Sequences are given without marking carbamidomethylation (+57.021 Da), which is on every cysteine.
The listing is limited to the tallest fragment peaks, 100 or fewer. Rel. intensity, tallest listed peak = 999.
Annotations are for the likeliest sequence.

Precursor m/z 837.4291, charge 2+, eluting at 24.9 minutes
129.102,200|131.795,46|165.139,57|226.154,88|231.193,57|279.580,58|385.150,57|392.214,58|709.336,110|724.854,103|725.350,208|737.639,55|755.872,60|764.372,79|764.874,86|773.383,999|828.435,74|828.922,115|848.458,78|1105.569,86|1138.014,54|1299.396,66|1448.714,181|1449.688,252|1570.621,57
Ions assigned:
129.10  y1-H2O
226.15  b2
724.85  y12++
755.87  b13-NH3++
764.37  b13++
764.87  y13-NH3++
773.38  y13++
828.44  precursor-H2O++
828.92  precursor-NH3++
848.46  y7
1105.57  y9
1448.71  y12
Peptide matches:
#1 KPPMDEKSLEESRK, strong, 90%
Modifications: none; Elemental formula: C70H120N20O25S; Theoretical neutral mass: 1672.8454 Da; Precursor mass error: -1.1 ppm; Intensity explained: 65%; Precursor neutral mass: 1672.844 Da

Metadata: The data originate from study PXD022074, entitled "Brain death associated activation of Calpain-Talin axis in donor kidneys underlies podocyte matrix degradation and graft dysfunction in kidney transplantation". Taxon: Homo sapiens. The sample: run type: fraction series; material: kidney cortex biopsy, pooled; fraction: gel slice 19. The enzyme used for digestion was trypsin. Acquisition was done on Q Exactive HF.